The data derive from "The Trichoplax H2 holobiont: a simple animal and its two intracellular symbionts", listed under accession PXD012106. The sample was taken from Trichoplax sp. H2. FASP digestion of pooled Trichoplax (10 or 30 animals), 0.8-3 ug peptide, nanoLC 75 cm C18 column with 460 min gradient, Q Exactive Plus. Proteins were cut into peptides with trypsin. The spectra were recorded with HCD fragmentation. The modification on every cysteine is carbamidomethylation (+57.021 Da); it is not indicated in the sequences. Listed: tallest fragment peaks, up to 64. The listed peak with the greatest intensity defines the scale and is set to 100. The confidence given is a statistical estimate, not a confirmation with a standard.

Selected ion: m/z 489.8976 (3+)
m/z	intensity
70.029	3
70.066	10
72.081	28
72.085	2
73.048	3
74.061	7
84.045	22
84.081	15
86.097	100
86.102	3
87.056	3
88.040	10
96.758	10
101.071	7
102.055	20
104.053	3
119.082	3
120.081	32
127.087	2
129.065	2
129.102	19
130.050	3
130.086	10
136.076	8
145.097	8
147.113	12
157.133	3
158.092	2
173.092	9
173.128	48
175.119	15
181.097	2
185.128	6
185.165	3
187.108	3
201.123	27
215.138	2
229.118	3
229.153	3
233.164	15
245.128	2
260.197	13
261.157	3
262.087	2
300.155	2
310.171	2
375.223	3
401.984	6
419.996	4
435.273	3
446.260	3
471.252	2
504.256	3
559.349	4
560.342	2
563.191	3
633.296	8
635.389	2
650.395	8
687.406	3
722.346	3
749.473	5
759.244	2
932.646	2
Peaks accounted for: 74.061: y1++, 84.045: immonium E-H2O, 84.081: immonium K-NH3, 86.097: immonium L/I, 88.040: immonium D, 102.055: immonium E, 120.081: immonium F, 129.102: y1-H2O+, 130.086: y1-NH3+, 147.113: y1+, 260.197: y2+, 262.087: b2+, 300.155: int. LAD, 375.223: y3+, 446.260: y4+, 559.349: y5+, 563.191: b5-H2O+, 687.406: y7+
Putative peptide: TCGFDAEGALADLK
How sure: confident
PTMs: only the fixed ones
Chemical formula: C62H98N16O23S
Calculated monoisotopic mass: 1466.6711 Da
Mass error: -0.1 ppm
Matched intensity: 49%
Protein match: Aspartate aminotransferase, mitochondrial (TRIADDRAFT_63196, B3RIR4)
Location: 163-176
Neutral mass: 1466.671 Da
Residues whose order the peaks leave open: T1-C2, G3-E7, G8-A9